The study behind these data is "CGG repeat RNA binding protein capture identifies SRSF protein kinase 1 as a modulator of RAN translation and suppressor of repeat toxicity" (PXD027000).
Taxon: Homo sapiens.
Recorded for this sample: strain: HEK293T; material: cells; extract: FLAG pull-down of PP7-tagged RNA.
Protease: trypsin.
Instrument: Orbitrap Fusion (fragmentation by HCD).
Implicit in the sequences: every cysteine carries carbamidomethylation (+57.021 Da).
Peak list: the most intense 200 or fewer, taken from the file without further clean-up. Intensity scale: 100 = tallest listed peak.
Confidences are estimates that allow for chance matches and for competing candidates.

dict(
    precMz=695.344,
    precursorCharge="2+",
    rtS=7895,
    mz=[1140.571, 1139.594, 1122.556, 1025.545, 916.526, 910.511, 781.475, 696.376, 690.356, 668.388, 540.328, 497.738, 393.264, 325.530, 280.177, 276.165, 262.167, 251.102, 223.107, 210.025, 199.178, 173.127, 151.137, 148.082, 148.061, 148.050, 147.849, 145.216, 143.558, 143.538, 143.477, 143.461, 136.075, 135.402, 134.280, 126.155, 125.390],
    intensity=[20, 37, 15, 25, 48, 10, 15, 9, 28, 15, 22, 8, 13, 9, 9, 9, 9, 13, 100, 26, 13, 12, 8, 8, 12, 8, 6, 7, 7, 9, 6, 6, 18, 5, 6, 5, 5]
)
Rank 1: SYNDELQFLEK(+4.03) (confidence 99%)
Elemental formula: C62H88[2H]4N14O22
Calculated monoisotopic mass: 1388.6762 Da
Intensity explained: 53%
Backbone bonds with an ion: 9 of 10
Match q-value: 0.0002
Protein: RNA-splicing ligase RtcB homolog (RTCB, Q9Y3I0)
Position in protein: 4-14
Taxon: Homo sapiens
Residues the ladder does not order: S1-Y2
Explained peaks:
151.137	y1+
280.177	y2+
393.264	y3+
540.328	y4+
668.388	y5+
781.475	y6+
910.511	y7+
1025.545	y8+
1139.594	y9+
251.102	b2+
262.167	y2-H2O+
1122.556	y9-NH3+
223.107	a2+
136.075	immonium Y